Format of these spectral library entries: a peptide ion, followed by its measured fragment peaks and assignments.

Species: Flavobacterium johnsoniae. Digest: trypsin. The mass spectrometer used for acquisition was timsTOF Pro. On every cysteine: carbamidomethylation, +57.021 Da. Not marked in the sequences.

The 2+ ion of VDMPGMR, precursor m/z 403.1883
215.10|2.7 [b2+],219.11|1.4,230.62|2.8 [y4++],245.09|3.1,249.13|1.4,
255.15|14.3,269.16|2.5,271.13|2.4,273.09|2.7,276.15|1.5,
283.14|1.5,286.12|7.5 [int MPG],289.13|5.1 [y2-NH3+],300.14|2.5,307.20|1.8,
312.16|8.3,318.14|3.8 [a3+],329.19|26.7,330.19|8.6,332.92|2.3,
345.15|1.8,346.15|6.9 [y3-NH3+],363.18|20.5 [y3+],365.18|4.2,400.20|3.5,
413.25|2.9,425.25|2.8,426.19|2.5,431.23|1.7,435.23|3.7,
442.28|21.5,443.22|43.4,448.24|1.4,460.23|100.0 [y4+],501.23|1.4,
510.26|2.2,529.29|3.4,539.20|1.7,554.29|2.3,557.26|3.0,
572.33|6.8,573.27|3.8,574.25|10.8 [y5-NH3+],587.31|5.5,589.35|45.4,
591.27|56.9 [y5+],599.31|3.7,601.23|3.7,610.26|1.4,610.36|1.4,
614.34|1.5,663.27|1.5,669.33|6.0,687.37|5.7,688.29|6.9 [y6-H2O+],
695.35|1.5,703.39|19.0,706.30|51.9 [y6+],707.39|2.7,708.31|4.3,
712.37|7.2,714.35|1.8,801.39|5.0,1180.09|2.3
Confidence: near certain, 99%

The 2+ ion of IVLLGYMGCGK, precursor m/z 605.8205
199.18|3.4,214.16|2.9,235.11|3.6,254.12|4.9,263.11|3.7,
281.22|5.1,308.24|3.0,314.10|3.7,326.24|3.4 [b3+],357.21|9.3,
364.17|13.5 [y3+],373.19|4.6,378.22|3.0,387.21|3.8,403.73|4.0,
421.19|22.3 [y4+],423.18|4.4,425.31|4.3,442.24|3.0,443.23|9.1,
452.27|4.7,454.25|2.9,469.34|4.8,491.25|5.7,515.78|3.9,
519.79|3.7,521.25|3.3,541.20|4.7,541.31|22.9,546.33|2.8,
549.28|4.8 [y10++],552.22|14.2 [y5+],554.22|12.2,587.28|4.6,588.35|2.9,
588.66|5.3,589.24|2.9,626.21|4.0,630.31|3.7,648.31|6.2,
654.39|8.1,655.40|13.6,682.26|3.2,693.30|3.1,715.30|21.9 [y6+],
716.28|6.4,754.30|6.0,755.44|10.0,761.40|41.2,767.34|4.0,
772.31|100.0 [y7+],774.31|3.8,821.43|5.5,826.46|3.5,874.49|6.3,
885.40|63.1 [y8+],899.49|6.8,943.51|3.7,977.53|3.3,998.48|30.0 [y9+],
1056.61|3.1,1097.55|6.2 [y10+],1099.55|6.1,1192.65|13.4
Confidence: near certain, 99%

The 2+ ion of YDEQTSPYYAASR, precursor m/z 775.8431
262.15|14.0 [y2+],279.10|9.1 [b2+],333.18|3.8 [y3+],370.62|2.5,380.15|2.6 [a3+],
404.23|15.5 [y4+],408.14|8.3 [b3+],424.18|2.3 [int PYY],425.17|6.1,467.19|2.5,
474.19|2.2,476.21|3.2,484.12|2.4,518.19|5.2 [b4-H2O+],525.20|2.4,
536.20|19.4 [b4+],539.19|2.5,561.20|4.0,563.78|5.3,565.66|2.3,
567.29|7.6 [y5+],595.27|2.2,596.22|3.8,603.22|2.3,619.25|15.9,
620.77|3.0,626.30|3.5,627.80|3.5 [y11-H2O++],636.80|4.4 [y11++],637.25|20.4 [b5+],
639.25|3.1,661.99|2.4,662.24|5.3,680.27|10.5,685.30|4.1 [y12-H2O++],
688.26|12.6,706.27|11.1 [b6-H2O+],724.29|8.2 [b6+],730.35|3.4 [y6+],735.78|2.1,
739.29|2.8,745.81|5.1,767.84|3.2,808.68|2.4,827.41|100.0 [y7+],
829.42|4.6,881.71|6.1,911.36|3.6,914.44|42.8 [y8+],1012.32|2.6,
1015.49|35.2 [y9+],1017.50|3.4,1126.49|3.5,1129.45|2.4 [b9-H2O+],1143.55|7.2 [y10+],
1213.01|6.4,1219.50|2.8,1255.58|10.5 [y11-NH3+],1497.63|3.3,1516.67|3.2,
1532.67|20.9,1550.68|38.8 [precursor+],1554.65|2.5,2022.87|3.3
Confidence: near certain, 99%